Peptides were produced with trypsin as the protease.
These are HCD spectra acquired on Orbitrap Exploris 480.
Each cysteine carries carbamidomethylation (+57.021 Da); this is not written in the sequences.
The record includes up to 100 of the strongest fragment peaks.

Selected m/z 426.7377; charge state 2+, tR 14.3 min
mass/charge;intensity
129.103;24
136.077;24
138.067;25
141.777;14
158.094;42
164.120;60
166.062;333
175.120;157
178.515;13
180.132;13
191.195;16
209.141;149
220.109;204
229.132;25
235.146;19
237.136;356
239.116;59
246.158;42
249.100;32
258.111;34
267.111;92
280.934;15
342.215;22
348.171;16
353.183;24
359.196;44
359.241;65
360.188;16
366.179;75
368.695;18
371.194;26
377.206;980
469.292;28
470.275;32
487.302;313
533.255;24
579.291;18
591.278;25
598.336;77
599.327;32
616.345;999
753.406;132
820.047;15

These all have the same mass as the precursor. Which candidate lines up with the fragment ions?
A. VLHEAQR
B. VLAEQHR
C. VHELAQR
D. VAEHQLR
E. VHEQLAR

VHEQLAR, listed as E. Match counts for b and y ions: 3 for A, 3 for B, 7 for C, 3 for D and 9 for E.

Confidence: very strong, 99%
Fragment assignments: 175.120 = y_1, 246.158 = y_2, 359.241 = y_3, 487.302 = y_4, 616.345 = y_5, 753.406 = y_6, 377.206 = y_6²⁺, 237.136 = b_2, 366.179 = b_3, 158.094 = y_1-NH3, 229.132 = y_2-NH3, 342.215 = y_3-NH3, 469.292 = y_4-H2O, 470.275 = y_4-NH3, 598.336 = y_5-H2O, 368.695 = y_6-NH3²⁺, 348.171 = b_3-H2O, 209.141 = a_2, 239.116 = int. HE-CO, 249.100 = int. HE-H2O, 258.111 = int. EQ, 267.111 = int. HE, 353.183 = int. EQL-H2O, 371.194 = int. EQL